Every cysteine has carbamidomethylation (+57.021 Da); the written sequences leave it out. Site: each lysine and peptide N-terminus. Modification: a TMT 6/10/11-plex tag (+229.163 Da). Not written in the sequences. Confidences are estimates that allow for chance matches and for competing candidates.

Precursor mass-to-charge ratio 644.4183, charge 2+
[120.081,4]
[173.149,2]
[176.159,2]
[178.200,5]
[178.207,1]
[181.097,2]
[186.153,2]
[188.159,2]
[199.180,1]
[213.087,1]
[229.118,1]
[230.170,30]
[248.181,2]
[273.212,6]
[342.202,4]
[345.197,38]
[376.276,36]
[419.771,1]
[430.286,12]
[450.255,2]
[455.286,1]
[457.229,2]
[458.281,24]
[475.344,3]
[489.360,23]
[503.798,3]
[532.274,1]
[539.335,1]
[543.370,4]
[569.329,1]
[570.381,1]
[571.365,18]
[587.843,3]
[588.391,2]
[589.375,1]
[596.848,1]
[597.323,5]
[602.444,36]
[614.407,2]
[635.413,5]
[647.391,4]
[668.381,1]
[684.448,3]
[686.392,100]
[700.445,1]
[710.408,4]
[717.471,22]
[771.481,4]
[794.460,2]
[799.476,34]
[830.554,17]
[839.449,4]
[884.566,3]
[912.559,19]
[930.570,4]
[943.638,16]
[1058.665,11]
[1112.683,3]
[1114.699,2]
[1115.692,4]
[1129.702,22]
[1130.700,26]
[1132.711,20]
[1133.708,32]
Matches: {"DLLDIIK": "70%", "DIIDIIK": "5%", "DILDLLK": "5%", "DLLDLIK": "5%"}
Precursor neutral mass: 1286.822 Da
Annotated peaks under the best match: {"int. LD": 229.12, "whole tag": 230.17, "int. LLD": 342.20, "b1": 345.20, "y1": 376.28, "a2": 430.29, "int. LLDI": 455.29, "b2": 458.28, "y2": 489.36, "a3": 543.37, "b3": 571.37, "y3": 602.44, "precursor-H2O 2+": 635.41, "b4-H2O": 668.38, "b4": 686.39, "y4-NH3": 700.45, "y4": 717.47, "a5": 771.48, "b5": 799.48, "y5": 830.55, "a6": 884.57, "b6": 912.56, "y6": 943.64}

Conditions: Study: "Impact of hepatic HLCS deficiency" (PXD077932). This one is from Mus musculus. Recorded for this sample: run type: fraction series; material: liver; genotype: Hlcs floxed; time: 24 h fasted; tmt mix: eGFP-injected control and iCre-injected Hlcs liver knockout; fraction: 9. The peptides come from proteins digested with trypsin. Setup: Orbitrap Fusion Lumos, HCD.